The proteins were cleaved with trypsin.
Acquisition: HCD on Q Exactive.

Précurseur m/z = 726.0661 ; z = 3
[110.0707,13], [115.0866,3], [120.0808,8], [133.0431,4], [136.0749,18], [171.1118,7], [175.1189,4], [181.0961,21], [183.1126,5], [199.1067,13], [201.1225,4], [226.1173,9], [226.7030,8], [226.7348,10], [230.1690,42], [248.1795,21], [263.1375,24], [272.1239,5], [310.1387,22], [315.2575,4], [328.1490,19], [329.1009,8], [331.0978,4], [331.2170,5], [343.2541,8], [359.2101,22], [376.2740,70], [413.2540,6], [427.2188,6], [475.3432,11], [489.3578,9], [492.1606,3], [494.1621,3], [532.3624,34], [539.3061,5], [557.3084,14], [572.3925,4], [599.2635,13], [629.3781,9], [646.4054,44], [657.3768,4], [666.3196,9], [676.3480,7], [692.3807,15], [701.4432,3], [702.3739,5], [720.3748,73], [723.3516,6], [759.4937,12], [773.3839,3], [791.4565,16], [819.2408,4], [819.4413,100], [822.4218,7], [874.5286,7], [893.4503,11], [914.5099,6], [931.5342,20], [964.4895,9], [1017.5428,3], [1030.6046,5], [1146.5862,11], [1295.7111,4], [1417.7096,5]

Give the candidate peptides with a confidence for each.
[TMT6plex]-EPTYVPTEVGDINGVK[TMT6plex]
Reliability: 99%

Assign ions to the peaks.
136.07 = imm Y, 171.11 = internal PT-CO, 181.10 = internal PT-H2O, 199.11 = internal PT, 230.17 = cleaved tag, 263.14 = internal YV, 272.12 = internal VGD, 310.14 = internal PTE-H2O, 328.15 = internal PTE, 331.22 = a1, 359.21 = b1, 376.27 = y1, 427.22 = internal VPTE, 475.34 = y2, 532.36 = y3, 539.31 = b3-H2O, 557.31 = b3, 599.26 = internal PTEVGD, 629.38 = y4-NH3, 646.41 = y4, 692.38 = a4, 702.37 = b4-H2O, 720.37 = b4, 759.49 = y5, 791.46 = a5, 819.44 = b5, 874.53 = y6, 914.51 = y7-NH3, 931.53 = y7, 1017.54 = b7, 1030.60 = y8, 1146.59 = b8, 1417.71 = b11

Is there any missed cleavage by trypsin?
None were missed.

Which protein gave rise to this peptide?
Presequence protease 1, chloroplastic/mitochondrial (PREP1, Q9LJL3), residues 633 to 648 (not unique: other genes encoding it, 2).

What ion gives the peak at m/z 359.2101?
The annotation at m/z 359.2101 is b1, which stands for the first residue (E), charge 1+.

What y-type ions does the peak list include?
y1, y2, y3, y4, y5, y6, y7 and y8.